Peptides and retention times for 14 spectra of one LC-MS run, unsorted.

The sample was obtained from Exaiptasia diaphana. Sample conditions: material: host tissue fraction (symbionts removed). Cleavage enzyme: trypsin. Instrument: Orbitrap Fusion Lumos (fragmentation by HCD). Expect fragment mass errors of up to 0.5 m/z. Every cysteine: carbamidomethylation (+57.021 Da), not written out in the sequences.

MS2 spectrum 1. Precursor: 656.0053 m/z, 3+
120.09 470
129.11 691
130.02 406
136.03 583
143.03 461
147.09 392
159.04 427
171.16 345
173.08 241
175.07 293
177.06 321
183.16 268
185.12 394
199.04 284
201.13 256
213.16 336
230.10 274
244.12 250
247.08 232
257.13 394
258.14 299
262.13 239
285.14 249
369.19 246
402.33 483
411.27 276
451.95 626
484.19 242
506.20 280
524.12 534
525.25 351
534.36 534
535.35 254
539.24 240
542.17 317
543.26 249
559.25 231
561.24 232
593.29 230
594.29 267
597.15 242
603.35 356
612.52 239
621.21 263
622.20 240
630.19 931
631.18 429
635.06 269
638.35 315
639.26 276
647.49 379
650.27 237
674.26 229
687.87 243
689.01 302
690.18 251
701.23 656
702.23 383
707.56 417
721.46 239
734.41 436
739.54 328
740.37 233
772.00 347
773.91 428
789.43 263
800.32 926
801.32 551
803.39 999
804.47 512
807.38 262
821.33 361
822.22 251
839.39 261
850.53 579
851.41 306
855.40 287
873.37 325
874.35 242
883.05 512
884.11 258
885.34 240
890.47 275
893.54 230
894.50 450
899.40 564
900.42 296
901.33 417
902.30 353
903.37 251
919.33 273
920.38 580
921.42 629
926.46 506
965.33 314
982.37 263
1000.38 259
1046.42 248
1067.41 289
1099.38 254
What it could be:
1. HIEGSPISVM(ox)VVAPEAADK (99%)
Labelled peaks: {"630.19": "y6", "800.32": "y8", "701.23": "y7", "920.38": "b9", "899.40": "y9", "801.32": "y8 isotope", "524.12": "b5", "534.36": "b10^2+", "631.18": "y6 isotope", "147.09": "y1", "702.23": "y7 isotope", "821.33": "b8", "900.42": "y9 isotope", "1067.41": "b10", "506.20": "b5-H2O", "411.27": "b8^2+", "621.21": "b6", "1046.42": "y10", "262.13": "y2"}
RT: 54.5 min

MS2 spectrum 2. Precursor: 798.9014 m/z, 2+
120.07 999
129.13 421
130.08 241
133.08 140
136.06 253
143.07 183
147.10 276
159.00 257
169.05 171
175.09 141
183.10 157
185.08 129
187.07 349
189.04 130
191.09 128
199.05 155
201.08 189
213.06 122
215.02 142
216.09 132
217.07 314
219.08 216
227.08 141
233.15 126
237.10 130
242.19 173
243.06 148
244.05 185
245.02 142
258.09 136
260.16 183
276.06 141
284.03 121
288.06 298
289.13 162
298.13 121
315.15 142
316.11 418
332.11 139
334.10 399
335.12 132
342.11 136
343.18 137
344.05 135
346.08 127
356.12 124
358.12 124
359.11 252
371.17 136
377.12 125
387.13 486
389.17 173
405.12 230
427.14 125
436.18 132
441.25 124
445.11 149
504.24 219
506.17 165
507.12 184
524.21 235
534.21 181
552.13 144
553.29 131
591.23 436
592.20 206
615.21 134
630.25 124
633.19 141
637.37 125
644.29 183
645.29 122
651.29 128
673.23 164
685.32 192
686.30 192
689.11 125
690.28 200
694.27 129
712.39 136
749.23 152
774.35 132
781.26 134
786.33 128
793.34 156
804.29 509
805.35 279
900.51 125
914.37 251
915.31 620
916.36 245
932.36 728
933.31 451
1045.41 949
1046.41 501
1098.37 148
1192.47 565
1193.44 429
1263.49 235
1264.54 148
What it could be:
1. EGFAFIQNVSDELK (99%)
Labelled peaks: {"120.07": "Imm-F", "1045.41": "y9", "932.36": "y8", "1192.47": "y10", "804.29": "y7", "1046.41": "y9 isotope", "387.13": "b4-H2O", "933.31": "y8 isotope", "591.23": "y5", "1193.44": "y10 isotope", "129.13": "y1-H2O", "316.11": "b3-H2O", "334.10": "b3", "187.07": "b2", "805.35": "y7 isotope", "147.10": "y1", "159.00": "a2", "1263.49": "y11", "524.21": "a5", "405.12": "b4", "504.24": "y4", "592.20": "y5 isotope", "690.28": "y6", "260.16": "y2", "534.21": "b5-H2O", "389.17": "y3", "242.19": "y2-H2O", "169.05": "b2-H2O", "673.23": "y6-NH3", "793.34": "b7", "1264.54": "y11 isotope", "552.13": "b5", "371.17": "y3-H2O", "377.12": "a4"}
RT: 82.7 min

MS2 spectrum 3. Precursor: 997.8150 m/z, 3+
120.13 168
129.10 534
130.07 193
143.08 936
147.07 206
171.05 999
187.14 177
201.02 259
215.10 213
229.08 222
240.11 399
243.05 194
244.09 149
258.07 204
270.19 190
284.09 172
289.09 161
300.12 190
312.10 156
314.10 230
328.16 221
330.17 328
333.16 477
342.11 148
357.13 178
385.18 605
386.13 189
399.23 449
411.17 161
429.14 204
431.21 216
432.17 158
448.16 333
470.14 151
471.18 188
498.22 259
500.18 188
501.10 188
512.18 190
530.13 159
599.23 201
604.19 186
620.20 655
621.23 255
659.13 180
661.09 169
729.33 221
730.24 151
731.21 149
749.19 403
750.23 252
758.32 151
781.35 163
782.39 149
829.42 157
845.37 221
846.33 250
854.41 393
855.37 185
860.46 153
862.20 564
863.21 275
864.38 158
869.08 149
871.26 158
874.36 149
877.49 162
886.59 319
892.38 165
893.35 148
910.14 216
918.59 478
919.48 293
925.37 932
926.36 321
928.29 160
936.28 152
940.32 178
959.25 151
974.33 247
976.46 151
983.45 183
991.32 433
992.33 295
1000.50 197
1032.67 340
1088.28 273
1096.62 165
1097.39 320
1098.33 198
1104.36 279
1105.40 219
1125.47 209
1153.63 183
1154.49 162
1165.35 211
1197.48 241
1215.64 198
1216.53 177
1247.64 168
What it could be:
1. AVVDLTSLEVEKPTEM(ox)ELELEGDDGEK (99%)
Labelled peaks: {"171.05": "b2", "143.08": "a2", "620.20": "y6", "385.18": "b4", "862.20": "y8", "129.10": "y1-H2O", "918.59": "y16^2+", "333.16": "y3", "991.32": "y9", "749.19": "y7", "854.41": "y15^2+", "1032.67": "y18^2+", "448.16": "y4", "1097.39": "y19^2+", "992.33": "y9 isotope", "1104.36": "y10", "863.21": "y8 isotope", "498.22": "b5", "621.23": "y6 isotope", "750.23": "y7 isotope", "1197.48": "y21^2+", "1105.40": "y10 isotope", "147.07": "y1", "258.07": "y2-H2O", "599.23": "b6", "270.19": "b3", "386.13": "b4 isotope", "1153.63": "y20^2+", "357.13": "a4", "1247.64": "y22^2+", "781.35": "b8-H2O"}
RT: 76.9 min

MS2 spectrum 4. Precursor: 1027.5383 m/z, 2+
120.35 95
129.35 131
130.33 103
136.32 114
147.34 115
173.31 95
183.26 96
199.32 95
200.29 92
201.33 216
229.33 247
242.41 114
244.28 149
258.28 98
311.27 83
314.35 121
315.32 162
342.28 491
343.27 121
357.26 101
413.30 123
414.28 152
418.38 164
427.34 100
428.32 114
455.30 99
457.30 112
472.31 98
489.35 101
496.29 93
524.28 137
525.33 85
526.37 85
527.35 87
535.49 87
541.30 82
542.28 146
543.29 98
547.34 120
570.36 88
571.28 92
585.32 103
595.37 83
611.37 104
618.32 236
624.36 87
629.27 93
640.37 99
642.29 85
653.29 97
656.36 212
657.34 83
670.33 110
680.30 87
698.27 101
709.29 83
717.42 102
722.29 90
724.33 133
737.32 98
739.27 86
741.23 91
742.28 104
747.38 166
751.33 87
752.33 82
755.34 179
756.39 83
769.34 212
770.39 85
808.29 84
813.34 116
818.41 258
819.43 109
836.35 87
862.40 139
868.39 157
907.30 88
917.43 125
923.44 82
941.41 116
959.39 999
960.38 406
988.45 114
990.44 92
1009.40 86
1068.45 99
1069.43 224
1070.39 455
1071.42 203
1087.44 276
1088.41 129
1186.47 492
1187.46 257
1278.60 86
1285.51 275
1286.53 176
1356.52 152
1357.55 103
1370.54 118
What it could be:
1. IDLIDQAVVQPDEAESLAK (99%)
Labelled peaks: {"959.39": "y9", "1186.47": "y11", "342.28": "b3", "1070.39": "y10-NH3", "960.38": "y9 isotope", "1087.44": "y10", "1285.51": "y12", "1187.46": "y11 isotope", "618.32": "y6", "769.34": "b7", "1071.42": "y10-NH3 isotope", "1286.53": "y12 isotope", "747.38": "y7", "418.38": "y4", "868.39": "b8", "1356.52": "y13", "542.28": "a5", "862.40": "y8", "1088.41": "y10 isotope", "547.34": "y5", "670.33": "a6", "1357.55": "y13 isotope", "698.27": "b6", "455.30": "b4", "570.36": "b5", "751.33": "b7-H2O", "680.30": "b6-H2O", "770.39": "b7 isotope"}
RT: 77.5 min

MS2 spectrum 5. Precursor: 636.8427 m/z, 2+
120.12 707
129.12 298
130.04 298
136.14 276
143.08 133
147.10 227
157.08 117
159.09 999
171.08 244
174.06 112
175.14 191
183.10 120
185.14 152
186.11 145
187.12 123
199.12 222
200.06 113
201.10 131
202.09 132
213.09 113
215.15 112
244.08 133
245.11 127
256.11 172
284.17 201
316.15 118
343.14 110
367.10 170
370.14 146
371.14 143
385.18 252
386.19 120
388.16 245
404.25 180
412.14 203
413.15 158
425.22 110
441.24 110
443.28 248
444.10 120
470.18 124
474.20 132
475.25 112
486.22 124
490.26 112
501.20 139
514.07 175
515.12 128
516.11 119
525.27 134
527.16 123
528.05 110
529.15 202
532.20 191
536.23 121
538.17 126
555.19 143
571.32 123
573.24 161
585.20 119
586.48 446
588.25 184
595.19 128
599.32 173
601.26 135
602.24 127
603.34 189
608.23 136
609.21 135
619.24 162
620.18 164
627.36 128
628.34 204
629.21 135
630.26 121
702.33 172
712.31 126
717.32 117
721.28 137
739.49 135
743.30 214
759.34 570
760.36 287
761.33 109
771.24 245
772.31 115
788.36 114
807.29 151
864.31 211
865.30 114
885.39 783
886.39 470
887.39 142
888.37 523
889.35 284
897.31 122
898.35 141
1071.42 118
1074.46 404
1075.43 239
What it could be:
1. TPWEGGLFPLR (99%)
Labelled peaks: {"159.09": "Imm-W", "120.12": "Imm-F", "759.34": "y7", "888.37": "y8 or b8", "586.48": "y10^2+", "1074.46": "y9", "760.36": "y7 isotope", "385.18": "y3 or b3", "171.08": "a2", "1075.43": "y9 isotope", "199.12": "b2", "175.14": "y1", "532.20": "y4", "514.07": "b4", "702.33": "y6", "367.10": "b3-H2O or y3-H2O", "486.22": "a4", "571.32": "b5", "157.08": "y1-H2O"}
RT: 76.5 min

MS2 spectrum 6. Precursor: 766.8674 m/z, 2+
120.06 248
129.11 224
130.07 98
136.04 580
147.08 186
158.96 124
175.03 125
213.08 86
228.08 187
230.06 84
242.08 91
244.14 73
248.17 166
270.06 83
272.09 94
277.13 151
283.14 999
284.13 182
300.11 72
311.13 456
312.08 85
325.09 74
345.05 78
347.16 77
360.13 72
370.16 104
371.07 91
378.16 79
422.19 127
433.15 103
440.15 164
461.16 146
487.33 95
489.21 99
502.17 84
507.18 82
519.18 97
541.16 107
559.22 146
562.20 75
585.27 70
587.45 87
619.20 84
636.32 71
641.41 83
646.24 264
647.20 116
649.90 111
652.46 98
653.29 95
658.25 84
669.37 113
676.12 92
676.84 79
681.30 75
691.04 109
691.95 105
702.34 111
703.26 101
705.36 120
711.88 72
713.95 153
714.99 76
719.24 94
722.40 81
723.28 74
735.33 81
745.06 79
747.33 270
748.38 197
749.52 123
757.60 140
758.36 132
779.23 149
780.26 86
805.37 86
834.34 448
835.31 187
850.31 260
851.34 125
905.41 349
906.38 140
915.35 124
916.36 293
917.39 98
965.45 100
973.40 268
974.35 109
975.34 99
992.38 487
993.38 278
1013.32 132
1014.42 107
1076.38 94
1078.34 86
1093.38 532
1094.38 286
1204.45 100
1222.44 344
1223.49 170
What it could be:
1. YFETSASTGQNVTK (99%)
Labelled peaks: {"283.14": "a2", "1093.38": "y11", "992.38": "y10", "311.13": "b2", "834.34": "y8", "905.41": "y9", "1222.44": "y12", "1094.38": "y11 isotope", "993.38": "y10 isotope", "747.33": "y7", "646.24": "y6", "120.06": "Imm-F", "129.11": "y1-H2O", "835.31": "y8 isotope", "147.08": "y1", "1223.49": "y12 isotope", "248.17": "y2", "440.15": "b3", "461.16": "y4", "906.38": "y9 isotope", "422.19": "b3-H2O", "647.20": "y6 isotope", "541.16": "b4", "230.06": "y2-H2O", "347.16": "y3", "681.30": "b6-H2O"}
RT: 34.9 min

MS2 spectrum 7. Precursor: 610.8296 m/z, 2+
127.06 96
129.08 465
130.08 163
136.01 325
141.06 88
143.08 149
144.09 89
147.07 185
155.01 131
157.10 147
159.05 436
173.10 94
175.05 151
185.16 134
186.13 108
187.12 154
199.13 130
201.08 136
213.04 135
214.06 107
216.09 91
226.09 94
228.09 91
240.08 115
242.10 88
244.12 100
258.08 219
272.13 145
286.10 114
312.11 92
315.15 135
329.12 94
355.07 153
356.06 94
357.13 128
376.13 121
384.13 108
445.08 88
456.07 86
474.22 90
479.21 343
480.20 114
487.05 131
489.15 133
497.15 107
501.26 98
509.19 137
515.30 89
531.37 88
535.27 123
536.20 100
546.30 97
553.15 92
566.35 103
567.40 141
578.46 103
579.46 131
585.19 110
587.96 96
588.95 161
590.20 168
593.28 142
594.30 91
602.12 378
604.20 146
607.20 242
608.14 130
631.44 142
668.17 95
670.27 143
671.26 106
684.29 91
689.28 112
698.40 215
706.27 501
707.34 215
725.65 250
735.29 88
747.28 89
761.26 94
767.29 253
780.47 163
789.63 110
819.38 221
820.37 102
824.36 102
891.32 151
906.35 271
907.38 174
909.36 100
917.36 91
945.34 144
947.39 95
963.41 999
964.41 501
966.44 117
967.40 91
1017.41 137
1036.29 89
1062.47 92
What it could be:
1. TGVGSIVQGTSSK (99%)
Labelled peaks: {"963.41": "y10", "706.27": "y7", "964.41": "y10 isotope", "129.08": "y1-H2O", "159.05": "b2", "602.12": "precursor-H2O^2+", "479.21": "y5", "906.35": "y9", "607.20": "y6", "819.38": "y8", "258.08": "b3", "707.34": "y7 isotope", "147.07": "y1", "907.38": "y9 isotope", "590.20": "y6-NH3", "315.15": "b4", "240.08": "b3-H2O", "480.20": "y5 isotope", "689.28": "y7-NH3", "384.13": "b5-H2O", "820.37": "y8 isotope", "1062.47": "y11", "216.09": "y2-H2O", "515.30": "b6", "141.06": "b2-H2O"}
RT: 33.7 min

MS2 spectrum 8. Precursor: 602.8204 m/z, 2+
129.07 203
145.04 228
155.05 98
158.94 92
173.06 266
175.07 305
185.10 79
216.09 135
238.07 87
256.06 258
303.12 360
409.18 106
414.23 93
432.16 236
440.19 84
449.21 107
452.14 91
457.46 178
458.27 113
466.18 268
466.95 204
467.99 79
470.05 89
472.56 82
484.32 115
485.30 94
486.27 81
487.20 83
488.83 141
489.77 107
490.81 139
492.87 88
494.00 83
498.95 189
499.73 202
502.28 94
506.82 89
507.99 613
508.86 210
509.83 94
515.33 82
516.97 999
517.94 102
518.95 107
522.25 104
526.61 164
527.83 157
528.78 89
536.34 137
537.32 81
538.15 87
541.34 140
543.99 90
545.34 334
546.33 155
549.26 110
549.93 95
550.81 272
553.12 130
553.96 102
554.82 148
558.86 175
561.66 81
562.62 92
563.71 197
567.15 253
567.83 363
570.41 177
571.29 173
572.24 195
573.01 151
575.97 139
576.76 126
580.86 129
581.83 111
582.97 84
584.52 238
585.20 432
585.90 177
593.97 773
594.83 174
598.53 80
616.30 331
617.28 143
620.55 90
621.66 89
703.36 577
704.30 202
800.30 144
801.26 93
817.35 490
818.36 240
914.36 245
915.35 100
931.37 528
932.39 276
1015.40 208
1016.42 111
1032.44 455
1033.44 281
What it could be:
1. ATTNNSALEKR (99%)
Labelled peaks: {"516.97": "y9^2+", "593.97": "precursor-H2O^2+", "703.36": "y6", "931.37": "y8", "817.35": "y7", "1032.44": "y9", "303.12": "y2", "545.34": "y4", "616.30": "y5", "175.07": "y1", "1033.44": "y9 isotope", "932.39": "y8 isotope", "466.18": "y8^2+", "173.06": "b2", "256.06": "b3-H2O", "914.36": "y8-NH3", "818.36": "y7 isotope", "432.16": "y3", "145.04": "a2", "1015.40": "y9-NH3", "704.30": "y6 isotope", "546.33": "y4 isotope", "800.30": "y7-NH3", "617.28": "y5 isotope", "1016.42": "y9-NH3 isotope", "409.18": "y7^2+", "915.35": "y8-NH3 isotope", "155.05": "b2-H2O", "801.26": "y7-NH3 isotope"}
RT: 13.6 min

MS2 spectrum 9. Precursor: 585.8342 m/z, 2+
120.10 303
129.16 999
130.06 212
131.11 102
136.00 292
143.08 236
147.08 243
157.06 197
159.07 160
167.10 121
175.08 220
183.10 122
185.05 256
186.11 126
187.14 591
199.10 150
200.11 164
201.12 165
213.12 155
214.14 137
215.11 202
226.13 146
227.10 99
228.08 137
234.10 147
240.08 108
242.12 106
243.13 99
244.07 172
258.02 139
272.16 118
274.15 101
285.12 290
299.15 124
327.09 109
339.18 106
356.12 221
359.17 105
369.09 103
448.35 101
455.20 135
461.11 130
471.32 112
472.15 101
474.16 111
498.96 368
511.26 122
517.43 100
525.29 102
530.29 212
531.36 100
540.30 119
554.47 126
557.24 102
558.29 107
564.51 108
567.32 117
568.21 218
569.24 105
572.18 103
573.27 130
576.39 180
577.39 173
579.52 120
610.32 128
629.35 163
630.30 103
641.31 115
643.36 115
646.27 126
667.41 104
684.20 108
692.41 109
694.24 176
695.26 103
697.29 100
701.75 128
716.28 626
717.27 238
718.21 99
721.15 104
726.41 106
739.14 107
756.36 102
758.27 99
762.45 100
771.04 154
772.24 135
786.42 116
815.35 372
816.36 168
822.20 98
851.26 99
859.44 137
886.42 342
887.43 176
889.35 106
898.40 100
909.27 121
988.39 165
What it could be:
1. GVQAVSVNIQR (99%)
Labelled peaks: {"129.16": "a2", "716.28": "y6", "815.35": "y7", "886.42": "y8", "285.12": "b3", "717.27": "y6 isotope", "356.12": "b4", "175.08": "y1", "530.29": "y4", "157.06": "b2", "887.43": "y8 isotope", "816.36": "y7 isotope", "629.35": "y5", "455.20": "b5", "641.31": "b7", "339.18": "b4-NH3", "531.36": "y4 isotope"}
RT: 40.9 min

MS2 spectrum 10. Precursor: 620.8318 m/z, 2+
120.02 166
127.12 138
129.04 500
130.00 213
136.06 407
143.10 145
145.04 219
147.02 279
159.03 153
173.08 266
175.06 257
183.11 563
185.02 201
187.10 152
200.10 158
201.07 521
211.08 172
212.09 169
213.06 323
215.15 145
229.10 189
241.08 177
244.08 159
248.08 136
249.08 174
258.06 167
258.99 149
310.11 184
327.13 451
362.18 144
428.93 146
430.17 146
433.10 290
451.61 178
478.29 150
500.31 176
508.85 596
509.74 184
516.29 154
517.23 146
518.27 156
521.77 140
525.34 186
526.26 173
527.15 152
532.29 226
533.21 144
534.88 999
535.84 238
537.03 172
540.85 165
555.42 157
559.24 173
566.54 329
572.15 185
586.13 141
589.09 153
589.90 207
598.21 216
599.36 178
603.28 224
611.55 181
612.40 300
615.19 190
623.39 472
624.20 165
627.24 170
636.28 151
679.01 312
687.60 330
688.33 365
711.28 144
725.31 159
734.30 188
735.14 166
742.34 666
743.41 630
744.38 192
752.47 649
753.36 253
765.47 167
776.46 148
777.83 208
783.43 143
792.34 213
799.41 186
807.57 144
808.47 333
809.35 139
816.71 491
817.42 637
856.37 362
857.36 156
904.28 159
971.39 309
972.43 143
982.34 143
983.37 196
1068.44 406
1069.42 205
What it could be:
1. ATPDNPLVANTK (99%)
Labelled peaks: {"534.88": "y10^2+", "742.34": "y7", "129.04": "y1-H2O", "1068.44": "y10", "856.37": "y8", "971.39": "y9", "433.10": "y4", "147.02": "y1", "173.08": "b2", "532.29": "y5", "145.04": "a2", "1069.42": "y10 isotope", "627.24": "y6-H2O", "725.31": "y7-NH3", "857.36": "y8 isotope", "362.18": "y3", "972.43": "y9 isotope", "248.08": "y2"}
RT: 36.4 min

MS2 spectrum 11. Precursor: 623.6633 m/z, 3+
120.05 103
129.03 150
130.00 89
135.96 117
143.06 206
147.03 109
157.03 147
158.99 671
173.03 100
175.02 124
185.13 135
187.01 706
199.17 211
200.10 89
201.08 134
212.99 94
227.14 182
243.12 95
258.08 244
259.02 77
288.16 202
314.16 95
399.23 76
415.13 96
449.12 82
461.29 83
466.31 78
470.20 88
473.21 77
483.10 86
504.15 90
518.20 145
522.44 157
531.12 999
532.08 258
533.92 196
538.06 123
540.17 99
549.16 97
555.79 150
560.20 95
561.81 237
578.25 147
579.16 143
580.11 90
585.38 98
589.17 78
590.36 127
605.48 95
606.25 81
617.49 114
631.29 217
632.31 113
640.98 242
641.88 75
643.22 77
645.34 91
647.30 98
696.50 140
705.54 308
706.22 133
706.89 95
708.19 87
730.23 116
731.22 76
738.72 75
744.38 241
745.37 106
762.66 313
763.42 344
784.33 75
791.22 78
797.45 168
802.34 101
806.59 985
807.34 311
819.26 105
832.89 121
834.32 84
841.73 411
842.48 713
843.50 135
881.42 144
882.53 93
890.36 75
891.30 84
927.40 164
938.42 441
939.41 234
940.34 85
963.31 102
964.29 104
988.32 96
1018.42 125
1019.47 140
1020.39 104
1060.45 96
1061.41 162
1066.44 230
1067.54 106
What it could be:
1. DAASDETLKGHLLTELR (99%)
Labelled peaks: {"806.59": "y14^2+", "187.01": "b2", "158.99": "a2", "938.42": "y8", "841.73": "y15^2+", "763.42": "y13^2+", "705.54": "y12^2+", "258.08": "b3", "640.98": "y11^2+", "744.38": "y6", "939.41": "y8 isotope", "631.29": "y5", "288.16": "y2", "533.92": "y9^2+", "157.03": "y1-H2O", "518.20": "y4", "881.42": "y7", "590.36": "y10^2+", "175.02": "y1", "632.31": "y5 isotope", "745.37": "y6 isotope", "988.32": "b10", "882.53": "y7 isotope", "589.17": "b6", "791.22": "b15^2+", "466.31": "b9^2+", "399.23": "y3-H2O"}
RT: 56.9 min

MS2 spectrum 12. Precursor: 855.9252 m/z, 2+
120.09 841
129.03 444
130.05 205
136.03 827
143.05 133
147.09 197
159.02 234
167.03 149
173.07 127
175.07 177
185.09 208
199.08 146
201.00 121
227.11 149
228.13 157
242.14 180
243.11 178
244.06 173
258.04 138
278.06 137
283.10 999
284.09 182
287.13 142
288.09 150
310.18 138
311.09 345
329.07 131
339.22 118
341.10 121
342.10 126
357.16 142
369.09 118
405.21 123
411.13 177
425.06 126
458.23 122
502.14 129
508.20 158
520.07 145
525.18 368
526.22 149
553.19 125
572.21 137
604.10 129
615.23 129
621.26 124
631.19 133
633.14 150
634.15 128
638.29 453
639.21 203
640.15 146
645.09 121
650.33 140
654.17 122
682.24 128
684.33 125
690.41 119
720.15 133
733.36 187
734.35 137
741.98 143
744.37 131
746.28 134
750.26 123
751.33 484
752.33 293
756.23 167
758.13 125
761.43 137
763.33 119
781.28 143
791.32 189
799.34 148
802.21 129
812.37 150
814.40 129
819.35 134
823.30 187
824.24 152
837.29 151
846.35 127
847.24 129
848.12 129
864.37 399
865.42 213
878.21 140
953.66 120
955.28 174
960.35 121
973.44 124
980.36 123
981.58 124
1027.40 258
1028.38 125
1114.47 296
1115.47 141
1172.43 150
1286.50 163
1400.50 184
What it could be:
1. FYNGDSYIILNTYK (99%)
Labelled peaks: {"283.10": "a2", "136.03": "Imm-Y", "751.33": "y6", "638.29": "y5", "129.03": "y1-H2O", "864.37": "y7", "525.18": "y4", "311.09": "b2", "1114.47": "y9", "752.33": "y6 isotope", "1027.40": "y8", "865.42": "y7 isotope", "639.21": "y5 isotope", "147.09": "y1", "733.36": "y6-H2O", "1400.50": "y12", "411.13": "y3", "1286.50": "y11", "526.22": "y4 isotope", "1115.47": "y9 isotope", "310.18": "y2", "615.23": "y10^2+", "847.24": "b7", "425.06": "b3", "1028.38": "y8 isotope", "621.26": "y5-NH3", "960.35": "b8"}
RT: 70.0 min

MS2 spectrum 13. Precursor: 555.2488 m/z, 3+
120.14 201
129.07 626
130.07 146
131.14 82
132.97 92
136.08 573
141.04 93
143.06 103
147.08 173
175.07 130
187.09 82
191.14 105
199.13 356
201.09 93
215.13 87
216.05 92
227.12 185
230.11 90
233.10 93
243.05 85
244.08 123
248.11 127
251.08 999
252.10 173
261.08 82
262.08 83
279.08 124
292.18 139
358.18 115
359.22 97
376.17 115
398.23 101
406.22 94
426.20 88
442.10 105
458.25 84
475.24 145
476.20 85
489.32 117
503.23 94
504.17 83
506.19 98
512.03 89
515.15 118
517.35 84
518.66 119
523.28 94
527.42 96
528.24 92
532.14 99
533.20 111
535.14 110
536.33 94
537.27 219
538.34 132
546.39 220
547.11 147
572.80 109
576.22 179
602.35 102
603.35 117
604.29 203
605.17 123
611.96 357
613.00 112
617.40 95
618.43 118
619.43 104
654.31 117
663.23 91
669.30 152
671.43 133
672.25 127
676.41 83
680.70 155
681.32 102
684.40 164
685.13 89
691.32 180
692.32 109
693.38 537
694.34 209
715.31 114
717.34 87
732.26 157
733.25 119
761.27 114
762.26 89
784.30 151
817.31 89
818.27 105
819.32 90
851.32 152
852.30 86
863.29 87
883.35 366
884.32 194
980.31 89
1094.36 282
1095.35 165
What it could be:
1. DYYKNECDSLQTK (99%)
Labelled peaks: {"251.08": "a2", "129.07": "y1-H2O", "136.08": "Imm-Y", "693.38": "y11^2+", "611.96": "y10^2+", "1094.36": "y9", "691.32": "y6", "576.22": "y5", "147.08": "y1", "1095.35": "y9 isotope", "851.32": "y7", "248.11": "y2", "279.08": "b2", "489.32": "y4", "376.17": "y3", "358.18": "y3-H2O", "442.10": "b3", "230.11": "y2-H2O", "980.31": "y8", "426.20": "y7^2+", "852.30": "y7 isotope", "261.08": "b2-H2O"}
RT: 33.2 min

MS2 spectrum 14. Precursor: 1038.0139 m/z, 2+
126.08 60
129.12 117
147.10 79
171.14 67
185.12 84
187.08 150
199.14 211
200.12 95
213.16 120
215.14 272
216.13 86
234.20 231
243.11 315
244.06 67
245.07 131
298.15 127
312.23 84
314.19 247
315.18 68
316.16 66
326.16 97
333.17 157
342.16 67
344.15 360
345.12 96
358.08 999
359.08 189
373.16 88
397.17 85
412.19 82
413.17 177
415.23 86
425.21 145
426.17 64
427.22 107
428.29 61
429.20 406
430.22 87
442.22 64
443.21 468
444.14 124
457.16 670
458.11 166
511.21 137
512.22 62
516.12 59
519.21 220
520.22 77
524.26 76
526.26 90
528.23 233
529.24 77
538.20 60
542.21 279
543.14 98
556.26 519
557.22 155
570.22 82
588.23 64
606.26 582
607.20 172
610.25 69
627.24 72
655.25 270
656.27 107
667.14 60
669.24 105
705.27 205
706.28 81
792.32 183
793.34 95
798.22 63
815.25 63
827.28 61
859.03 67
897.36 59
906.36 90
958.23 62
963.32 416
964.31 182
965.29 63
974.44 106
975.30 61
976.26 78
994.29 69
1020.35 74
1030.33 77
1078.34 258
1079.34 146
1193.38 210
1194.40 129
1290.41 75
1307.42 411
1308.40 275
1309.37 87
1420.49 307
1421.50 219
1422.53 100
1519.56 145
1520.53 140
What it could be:
1. IEDVVVINDDGNSVSGEVSK (99%)
Labelled peaks: {"358.08": "b3", "457.16": "b4", "606.26": "y6", "556.26": "b5", "963.32": "y10", "1307.42": "y13", "429.20": "a4", "243.11": "b2", "1420.49": "y14", "1308.40": "y13 isotope", "215.14": "a2", "655.25": "b6", "1078.34": "y11", "528.23": "a5", "234.20": "y2", "519.21": "y5", "1421.50": "y14 isotope", "1193.38": "y12", "705.27": "y7", "359.08": "b3 isotope", "792.32": "y8", "964.31": "y10 isotope", "607.20": "y6 isotope", "458.11": "b4 isotope", "333.17": "y3", "557.22": "b5 isotope", "1079.34": "y11 isotope", "1519.56": "y15", "1520.53": "y15 isotope", "1194.40": "y12 isotope", "129.12": "y1-H2O", "656.27": "b6 isotope", "793.34": "y8 isotope", "906.36": "y9", "706.28": "y7 isotope", "147.10": "y1", "520.22": "y5 isotope", "1290.41": "y13-NH3", "627.24": "a6", "538.20": "b5-H2O"}
RT: 60.3 min